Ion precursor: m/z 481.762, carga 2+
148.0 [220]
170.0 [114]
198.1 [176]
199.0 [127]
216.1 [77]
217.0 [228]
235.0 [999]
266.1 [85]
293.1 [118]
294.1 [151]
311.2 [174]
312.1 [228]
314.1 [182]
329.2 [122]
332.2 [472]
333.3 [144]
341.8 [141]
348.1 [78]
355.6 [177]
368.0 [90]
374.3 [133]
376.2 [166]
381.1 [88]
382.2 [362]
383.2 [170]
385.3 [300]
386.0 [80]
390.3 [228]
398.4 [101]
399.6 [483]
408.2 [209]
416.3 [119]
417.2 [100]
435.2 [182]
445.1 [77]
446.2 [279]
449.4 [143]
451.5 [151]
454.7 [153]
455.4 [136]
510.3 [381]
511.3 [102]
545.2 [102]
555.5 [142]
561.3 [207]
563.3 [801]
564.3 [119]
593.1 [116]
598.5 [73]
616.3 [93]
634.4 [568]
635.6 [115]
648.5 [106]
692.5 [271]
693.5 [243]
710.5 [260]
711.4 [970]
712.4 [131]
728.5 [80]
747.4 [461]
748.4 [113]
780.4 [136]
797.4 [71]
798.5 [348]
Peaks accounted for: {"y1 +E": 148.0, "y2 +S": 235.0, "y3 +I": 348.1, "y4 +S": 435.2, "y5 +K": 563.3, "y6 +A": 634.4, "y7 +L": 747.4, "y7 2+": 374.3, "b2 +QS": 216.1, "b3 +L": 329.2, "b7": 728.5, "y2-H2O": 217.0, "y6-H2O": 616.3, "b2-H2O": 198.1, "b3-H2O": 311.2, "b3-NH3": 312.1, "b5-H2O": 510.3, "b6-NH3": 598.5, "b7-H2O": 710.5, "b7-NH3": 711.4, "b8-H2O": 797.4, "b8-NH3": 798.5, "y5 isotope": 564.3, "b7-NH3 isotope": 712.4, "y7 isotope": 748.4}
Peptide: QSLAKSISE (prob. 0.99)
Mods: none
Chemical formula: C40H71N11O16
Calculated mass: 961.5080 Da
Share of listed intensity explained: 51%
Cleavages seen: 7 of 8
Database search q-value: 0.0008
Organism: Schizosaccharomyces pombe
Precursor neutral mass: 961.509 Da
Order not fixed by the main ion series: Q1-S2

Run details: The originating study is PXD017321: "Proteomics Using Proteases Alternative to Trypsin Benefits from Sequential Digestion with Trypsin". The origin of the sample is Schizosaccharomyces pombe OY26. Sample conditions: strain: oy26; material: whole cell lysate; extract: in-gel digest with GluC. The protease used was Glu-C. Fragment spectra were generated by CID and measured on LTQ Orbitrap Elite. Low-resolution MS/MS; allow 0.5 m/z on fragment masses.